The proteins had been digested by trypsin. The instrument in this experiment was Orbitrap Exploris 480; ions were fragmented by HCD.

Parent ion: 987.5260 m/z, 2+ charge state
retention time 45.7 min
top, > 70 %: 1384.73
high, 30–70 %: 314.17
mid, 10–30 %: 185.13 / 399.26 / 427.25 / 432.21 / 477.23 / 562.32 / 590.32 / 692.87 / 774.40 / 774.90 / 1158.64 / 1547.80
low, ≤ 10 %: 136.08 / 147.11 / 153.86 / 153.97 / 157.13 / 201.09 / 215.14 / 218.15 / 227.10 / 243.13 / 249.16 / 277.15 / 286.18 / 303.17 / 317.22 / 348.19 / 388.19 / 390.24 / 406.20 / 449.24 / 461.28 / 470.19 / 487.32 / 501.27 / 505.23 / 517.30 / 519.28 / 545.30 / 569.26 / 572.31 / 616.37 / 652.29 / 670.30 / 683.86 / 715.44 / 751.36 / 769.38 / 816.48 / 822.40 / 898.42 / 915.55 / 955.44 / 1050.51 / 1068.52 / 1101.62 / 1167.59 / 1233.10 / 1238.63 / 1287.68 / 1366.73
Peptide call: LAELYPEGGEVTVEGLVAK (0.99)
Modifications: none
Formula: C89H144N20O30
Calculated mass: 1973.0357 Da
Precursor error: +0.9 ppm
Bonds covered: 15 of 18
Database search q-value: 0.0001
Taxon: Streptomyces albidoflavus
Observed mass: 1973.037 Da
Peak labels:
imm(Y) 136.08
y1 147.11
a2 157.13
b2 185.13
int. AE 201.09
int. EL-CO 215.14
y2 218.15
int. PE 227.10
int. EL 243.13
int. LY-CO 249.16
int. LY 277.15
a3 286.18
b3 314.17
y3 317.22
int. ELY-H2O 388.19
a4 399.26
int. ELY 406.20
b4 427.25
int. PEGGE 470.19
int. AELY 477.23
y5 487.32
a5 562.32
int. PEGGEV 569.26
b5-H2O 572.31
b5 590.32
y6 616.37
y14-H2O 2+ 683.86
y14 2+ 692.87
y7 715.44
y15 2+ 774.40
y15 2+ isotope 774.90
y8 816.48
y9 915.55
y11 1101.62
y12 1158.64
y13 1287.68
y14-H2O 1366.73
y14 1384.73
y15 1547.80